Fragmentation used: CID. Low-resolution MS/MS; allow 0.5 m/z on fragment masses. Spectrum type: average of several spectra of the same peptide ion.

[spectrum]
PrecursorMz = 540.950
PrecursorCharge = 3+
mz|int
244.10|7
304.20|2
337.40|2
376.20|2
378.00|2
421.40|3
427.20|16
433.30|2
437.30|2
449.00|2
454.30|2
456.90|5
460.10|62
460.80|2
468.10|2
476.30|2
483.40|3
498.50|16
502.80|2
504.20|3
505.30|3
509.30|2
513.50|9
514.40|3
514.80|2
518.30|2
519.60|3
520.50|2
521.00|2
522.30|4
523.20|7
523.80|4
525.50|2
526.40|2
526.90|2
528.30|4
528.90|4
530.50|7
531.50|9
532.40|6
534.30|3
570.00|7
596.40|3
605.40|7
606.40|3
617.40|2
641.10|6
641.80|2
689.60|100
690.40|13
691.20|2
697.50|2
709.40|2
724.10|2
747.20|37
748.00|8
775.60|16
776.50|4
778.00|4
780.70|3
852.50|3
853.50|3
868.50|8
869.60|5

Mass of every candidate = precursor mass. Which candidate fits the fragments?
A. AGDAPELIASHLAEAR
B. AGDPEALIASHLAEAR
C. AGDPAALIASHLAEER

C, peptide AGDPAALIASHLAEER.

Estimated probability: 0.99
What each peak is: [(244.10, "b3"), (304.20, "y2"), (433.30, "y3"), (456.90, "y8++"), (460.10, "y13+++"), (498.50, "y14+++"), (504.20, "y4"), (513.50, "y9++"), (570.00, "y10++"), (605.40, "y11++"), (641.10, "y12++"), (689.60, "y13++"), (709.40, "b8"), (747.20, "y14++"), (775.60, "y15++")]